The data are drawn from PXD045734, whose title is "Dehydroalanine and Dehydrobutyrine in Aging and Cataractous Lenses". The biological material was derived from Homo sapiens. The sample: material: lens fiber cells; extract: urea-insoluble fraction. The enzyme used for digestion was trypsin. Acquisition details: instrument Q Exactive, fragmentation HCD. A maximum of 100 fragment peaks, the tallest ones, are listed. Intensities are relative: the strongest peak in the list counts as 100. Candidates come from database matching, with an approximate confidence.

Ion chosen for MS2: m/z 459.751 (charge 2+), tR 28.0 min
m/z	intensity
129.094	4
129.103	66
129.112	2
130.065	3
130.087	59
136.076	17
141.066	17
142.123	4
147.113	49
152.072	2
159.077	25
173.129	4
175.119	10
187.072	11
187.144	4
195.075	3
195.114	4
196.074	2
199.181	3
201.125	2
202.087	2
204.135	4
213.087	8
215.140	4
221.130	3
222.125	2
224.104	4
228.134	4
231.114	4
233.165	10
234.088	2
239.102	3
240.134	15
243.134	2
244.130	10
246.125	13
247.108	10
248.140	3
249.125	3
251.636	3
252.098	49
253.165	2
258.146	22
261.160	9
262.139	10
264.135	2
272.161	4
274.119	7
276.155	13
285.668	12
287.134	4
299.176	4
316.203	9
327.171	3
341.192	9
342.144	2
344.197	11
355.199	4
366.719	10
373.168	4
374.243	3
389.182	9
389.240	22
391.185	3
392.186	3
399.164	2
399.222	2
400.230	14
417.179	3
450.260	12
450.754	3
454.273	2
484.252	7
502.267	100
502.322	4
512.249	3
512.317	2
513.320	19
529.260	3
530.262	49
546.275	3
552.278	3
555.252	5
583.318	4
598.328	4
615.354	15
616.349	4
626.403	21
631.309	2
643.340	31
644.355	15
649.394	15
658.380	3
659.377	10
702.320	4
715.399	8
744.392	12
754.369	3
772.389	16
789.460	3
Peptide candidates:
1. M[+15.9949]APTLLQ[+0.9840]K (confidence 0.85)
Mods: oxidation on M1 and deamidation on Q7
Calculated monoisotopic mass: 917.4892 Da
Explained intensity: 46%
Bond coverage: 4 of 7
Protein: Folliculin-interacting protein 2 (FNIP2, Q9P278)
Location: 1-8
Species: Homo sapiens
Precursor neutral mass: 917.487 Da
Marked peaks: 147.11 y1 +K, 276.16 y2 +Q[+0.9840], 389.24 y3 +L, 502.32 y4 +L, 417.18 b4, 530.26 b5 +L, 643.34 b6 +L, 772.39 b7 +Q[+0.9840], 129.10 y1-H2O, 130.09 y1-NH3, 258.15 y2-H2O, 399.16 b4-H2O, 512.25 b5-H2O, 754.37 b7-H2O, 389.18 a4, 502.27 a5, 615.35 a6, 744.39 a7